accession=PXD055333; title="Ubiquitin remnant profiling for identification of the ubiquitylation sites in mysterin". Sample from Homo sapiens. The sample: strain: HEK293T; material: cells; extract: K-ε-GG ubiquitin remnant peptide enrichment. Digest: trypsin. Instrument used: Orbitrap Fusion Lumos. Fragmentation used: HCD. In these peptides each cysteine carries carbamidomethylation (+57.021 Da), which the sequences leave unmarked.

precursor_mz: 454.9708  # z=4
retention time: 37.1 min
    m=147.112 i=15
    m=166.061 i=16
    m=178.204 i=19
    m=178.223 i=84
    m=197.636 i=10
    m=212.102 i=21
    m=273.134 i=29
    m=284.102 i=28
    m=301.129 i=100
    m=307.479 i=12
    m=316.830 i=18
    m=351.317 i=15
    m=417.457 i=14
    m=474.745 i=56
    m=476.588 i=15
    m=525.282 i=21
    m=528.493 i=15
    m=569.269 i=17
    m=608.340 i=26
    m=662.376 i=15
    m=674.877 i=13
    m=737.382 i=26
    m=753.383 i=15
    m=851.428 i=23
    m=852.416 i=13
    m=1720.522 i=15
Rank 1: YHPDK[GG]NPNEGEKFK, 90%
Calculated monoisotopic mass: 1815.8540 Da | Precursor error: +0.0 ppm | Protein: DnaJ homolog subfamily A member 1 (DNAJA1, P31689) | Protein positions: 33-46 | Stretches of unproven order: Y1-H2, P3-N6, G10-F13
Peak annotations: {"147.11": "y1", "212.10": "NP internal", "273.13": "a2", "301.13": "b2", "316.83": "y8(3+)", "474.75": "y8(2+)", "569.27": "PDK[GG]N internal", "608.34": "y5", "737.38": "y6", "851.43": "y7"}